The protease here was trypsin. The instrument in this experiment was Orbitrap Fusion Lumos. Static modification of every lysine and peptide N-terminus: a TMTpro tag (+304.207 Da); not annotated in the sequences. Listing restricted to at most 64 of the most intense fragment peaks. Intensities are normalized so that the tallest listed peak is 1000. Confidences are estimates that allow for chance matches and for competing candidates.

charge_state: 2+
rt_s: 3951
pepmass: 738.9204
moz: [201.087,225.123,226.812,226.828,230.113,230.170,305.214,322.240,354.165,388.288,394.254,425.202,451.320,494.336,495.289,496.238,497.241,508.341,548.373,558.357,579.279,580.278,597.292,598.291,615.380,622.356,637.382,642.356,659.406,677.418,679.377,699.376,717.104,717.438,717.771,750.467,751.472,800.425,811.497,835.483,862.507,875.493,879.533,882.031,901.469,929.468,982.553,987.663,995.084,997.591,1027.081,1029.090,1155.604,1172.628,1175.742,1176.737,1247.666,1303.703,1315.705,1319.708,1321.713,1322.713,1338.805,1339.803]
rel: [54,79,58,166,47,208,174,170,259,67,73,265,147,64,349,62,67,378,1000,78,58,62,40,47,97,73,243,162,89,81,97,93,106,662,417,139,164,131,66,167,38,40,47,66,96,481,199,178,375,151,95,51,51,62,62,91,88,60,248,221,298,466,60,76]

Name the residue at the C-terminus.
Residue: lysine (K).

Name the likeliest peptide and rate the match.
* W(kyn)FGTEPK 0.90

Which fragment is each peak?
548.373 (y2), 929.468 (b5), 495.289 (b1), 982.553 (y6), 305.214 (whole tag), 835.483 (y5), 642.356 (b2), 451.320 (y1), 800.425 (b4), 901.469 (a5), 699.376 (b3), 659.406 (y3-H2O), 677.418 (y3)

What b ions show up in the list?
b1, b2, b3, b4 and b5.